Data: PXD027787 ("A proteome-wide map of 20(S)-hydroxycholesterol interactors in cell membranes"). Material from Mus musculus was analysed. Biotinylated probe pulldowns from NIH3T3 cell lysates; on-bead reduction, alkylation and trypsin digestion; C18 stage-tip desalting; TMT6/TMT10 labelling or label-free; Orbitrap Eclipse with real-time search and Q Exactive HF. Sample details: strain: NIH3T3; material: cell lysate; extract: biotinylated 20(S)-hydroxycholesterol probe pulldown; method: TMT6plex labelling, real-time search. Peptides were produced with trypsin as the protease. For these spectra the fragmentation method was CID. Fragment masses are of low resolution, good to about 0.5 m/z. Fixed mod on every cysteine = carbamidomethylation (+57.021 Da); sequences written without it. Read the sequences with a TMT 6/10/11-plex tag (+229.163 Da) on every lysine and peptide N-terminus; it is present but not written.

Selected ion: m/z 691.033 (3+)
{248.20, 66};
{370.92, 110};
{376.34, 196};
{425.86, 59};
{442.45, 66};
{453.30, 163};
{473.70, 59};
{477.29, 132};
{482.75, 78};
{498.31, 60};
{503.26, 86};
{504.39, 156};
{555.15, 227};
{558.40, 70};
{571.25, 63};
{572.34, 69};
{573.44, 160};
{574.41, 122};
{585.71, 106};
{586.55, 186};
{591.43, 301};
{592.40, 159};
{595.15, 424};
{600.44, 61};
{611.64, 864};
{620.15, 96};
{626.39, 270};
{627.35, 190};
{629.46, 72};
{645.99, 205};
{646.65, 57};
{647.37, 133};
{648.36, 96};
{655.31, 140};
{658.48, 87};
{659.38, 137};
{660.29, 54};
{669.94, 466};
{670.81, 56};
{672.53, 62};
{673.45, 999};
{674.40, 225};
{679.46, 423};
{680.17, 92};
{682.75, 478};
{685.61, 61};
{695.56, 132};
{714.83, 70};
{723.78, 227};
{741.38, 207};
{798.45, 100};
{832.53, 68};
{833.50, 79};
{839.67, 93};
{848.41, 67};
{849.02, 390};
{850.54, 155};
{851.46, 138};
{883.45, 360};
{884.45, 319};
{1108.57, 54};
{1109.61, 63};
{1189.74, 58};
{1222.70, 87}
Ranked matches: {"QGPNPCPQLCVNTK": 0.99}
Mods: only the fixed ones; Formula: C82[13C]8H149N23[15N]2O26S2; Calculated monoisotopic mass: 2070.0756 Da; Matched intensity: 45%; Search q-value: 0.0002; Residues the ladder does not order: Q1-N4, P5-C6, P7-Q8, C10-V11
Peaks accounted for: y4-NH3 673.45, b9++ 611.64, y8++ 595.15, b6 883.45, y3 591.43, b4 626.39, y10++ 723.78, b8++ 555.15, y4-NH3 isotope 674.40, y1 376.34, y3-H2O 573.44, y5 850.54, y2 477.29, b13-H2O++ 839.67, y5-NH3 833.50, y5-H2O 832.53, y4-H2O 672.53, y5++ 425.86, b8 1108.57